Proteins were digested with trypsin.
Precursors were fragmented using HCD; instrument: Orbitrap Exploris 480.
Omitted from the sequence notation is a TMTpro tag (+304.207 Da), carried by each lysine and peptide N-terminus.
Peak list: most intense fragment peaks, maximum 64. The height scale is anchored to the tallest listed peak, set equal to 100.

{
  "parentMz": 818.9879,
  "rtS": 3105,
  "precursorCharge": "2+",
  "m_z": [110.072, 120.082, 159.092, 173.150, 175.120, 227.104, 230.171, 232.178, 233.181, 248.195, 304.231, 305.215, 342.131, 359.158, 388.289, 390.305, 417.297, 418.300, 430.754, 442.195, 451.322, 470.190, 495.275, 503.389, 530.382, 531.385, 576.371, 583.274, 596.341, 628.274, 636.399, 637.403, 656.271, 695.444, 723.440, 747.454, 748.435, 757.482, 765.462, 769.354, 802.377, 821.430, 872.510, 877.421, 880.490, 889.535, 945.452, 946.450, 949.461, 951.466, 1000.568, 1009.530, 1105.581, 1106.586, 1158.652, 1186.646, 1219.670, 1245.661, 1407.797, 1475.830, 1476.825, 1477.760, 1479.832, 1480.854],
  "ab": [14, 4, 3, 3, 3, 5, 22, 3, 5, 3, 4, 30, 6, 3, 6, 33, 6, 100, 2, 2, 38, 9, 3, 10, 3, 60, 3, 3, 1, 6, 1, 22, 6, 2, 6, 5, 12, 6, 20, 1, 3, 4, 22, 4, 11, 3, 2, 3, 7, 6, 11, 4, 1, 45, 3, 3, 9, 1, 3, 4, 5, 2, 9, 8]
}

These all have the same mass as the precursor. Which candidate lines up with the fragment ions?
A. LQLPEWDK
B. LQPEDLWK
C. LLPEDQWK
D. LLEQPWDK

C, i.e. LLPEDQWK. b and y ions with a match: 4 for A, 6 for B, 13 for C and 6 for D.

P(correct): 0.99
Explained peaks: imm W at 159.092, int. PE at 227.104, tag ion at 305.215, int. PED at 342.131, a1 at 390.305, b1 at 418.300, y1 at 451.322, int. PEDQ at 470.190, a2 at 503.389, b2 at 531.385, y2 at 637.403, int. PEDQW at 656.271, y3-H2O at 747.454, y3-NH3 at 748.435, b4 at 757.482, y3 at 765.462, b5 at 872.510, y4 at 880.490, b6 at 1000.568, y5 at 1009.530, y6 at 1106.586, a7 at 1158.652, b7 at 1186.646, y7 at 1219.670